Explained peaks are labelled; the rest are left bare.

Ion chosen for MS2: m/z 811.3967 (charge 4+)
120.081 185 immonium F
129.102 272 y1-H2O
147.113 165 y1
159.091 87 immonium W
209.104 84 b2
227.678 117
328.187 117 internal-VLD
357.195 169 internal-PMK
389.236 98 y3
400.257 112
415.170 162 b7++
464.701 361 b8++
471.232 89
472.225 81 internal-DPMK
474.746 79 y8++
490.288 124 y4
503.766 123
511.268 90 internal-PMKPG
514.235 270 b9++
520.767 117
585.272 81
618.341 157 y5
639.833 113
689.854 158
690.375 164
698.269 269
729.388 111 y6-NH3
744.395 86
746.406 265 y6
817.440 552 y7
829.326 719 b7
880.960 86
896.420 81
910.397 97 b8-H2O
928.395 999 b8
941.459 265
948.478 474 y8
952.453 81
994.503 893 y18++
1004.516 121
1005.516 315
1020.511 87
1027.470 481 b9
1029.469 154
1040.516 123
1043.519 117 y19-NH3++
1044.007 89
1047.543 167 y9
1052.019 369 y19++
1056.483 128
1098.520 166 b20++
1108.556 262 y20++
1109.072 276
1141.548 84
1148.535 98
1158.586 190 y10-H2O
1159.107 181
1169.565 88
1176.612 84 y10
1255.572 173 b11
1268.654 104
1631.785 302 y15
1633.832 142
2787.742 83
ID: AHSDTWMVVLDPMKPGGPFEVMAQQTLEK (99%)
Chemical formula: C144H224N36O43S3
Calculated monoisotopic mass: 3241.5610 Da
Precursor mass error: -1.0 ppm
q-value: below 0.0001
From protein: Sialate O-acetylesterase (SIAE, Q9HAT2)
Taxon: Homo sapiens
Neutral mass: 3241.558 Da
Order not fixed by the main ion series: A1-H2, S3-M7, P12-K14, P15-F19, L27-E28

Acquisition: Taxon: Homo sapiens. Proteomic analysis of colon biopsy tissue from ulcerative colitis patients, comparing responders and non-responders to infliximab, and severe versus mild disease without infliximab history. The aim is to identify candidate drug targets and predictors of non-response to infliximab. The sample: material: colon biopsy tissue; clinical group: severe ulcerative colitis; treatment: none (no infliximab history). The enzyme used for digestion was trypsin. For these measurements the instrument was Orbitrap Exploris 480 and fragmentation was done by HCD.